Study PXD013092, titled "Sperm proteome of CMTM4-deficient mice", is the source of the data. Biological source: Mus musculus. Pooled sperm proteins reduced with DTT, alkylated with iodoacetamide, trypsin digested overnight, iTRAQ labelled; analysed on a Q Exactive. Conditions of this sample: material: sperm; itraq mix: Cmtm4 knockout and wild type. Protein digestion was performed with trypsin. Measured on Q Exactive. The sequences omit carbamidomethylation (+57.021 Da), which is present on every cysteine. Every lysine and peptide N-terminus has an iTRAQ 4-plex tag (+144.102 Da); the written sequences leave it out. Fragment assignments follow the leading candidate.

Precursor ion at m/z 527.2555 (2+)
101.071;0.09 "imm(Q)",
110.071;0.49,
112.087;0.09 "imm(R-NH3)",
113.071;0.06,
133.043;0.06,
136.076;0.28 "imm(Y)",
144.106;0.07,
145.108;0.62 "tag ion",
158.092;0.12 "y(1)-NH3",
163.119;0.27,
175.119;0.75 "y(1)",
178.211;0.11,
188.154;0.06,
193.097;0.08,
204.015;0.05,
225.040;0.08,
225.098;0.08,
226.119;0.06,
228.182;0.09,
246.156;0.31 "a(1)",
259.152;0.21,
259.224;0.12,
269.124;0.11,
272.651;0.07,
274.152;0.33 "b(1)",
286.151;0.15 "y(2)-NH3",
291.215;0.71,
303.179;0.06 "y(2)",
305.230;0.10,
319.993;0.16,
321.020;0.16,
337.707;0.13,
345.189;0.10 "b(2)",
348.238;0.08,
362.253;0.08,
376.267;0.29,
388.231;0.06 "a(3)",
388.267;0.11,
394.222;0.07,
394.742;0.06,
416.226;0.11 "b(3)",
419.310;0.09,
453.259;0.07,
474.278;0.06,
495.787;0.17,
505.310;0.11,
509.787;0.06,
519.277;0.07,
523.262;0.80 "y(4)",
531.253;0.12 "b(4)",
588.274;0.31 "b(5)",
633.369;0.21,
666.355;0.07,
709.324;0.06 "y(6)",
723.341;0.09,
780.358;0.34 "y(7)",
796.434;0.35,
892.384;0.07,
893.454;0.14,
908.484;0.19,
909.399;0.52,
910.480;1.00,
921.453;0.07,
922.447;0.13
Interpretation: EAADGYQR (confidence 99%)
PTMs: only the fixed ones; Chemical formula: C41[13C]3H68N13[15N]O16; Monoisotopic mass: 1052.5009 Da; Precursor error: -4.2 ppm; Matched intensity: 38%; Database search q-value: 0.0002; Taxon: Mus musculus; Observed mass: 1052.496 Da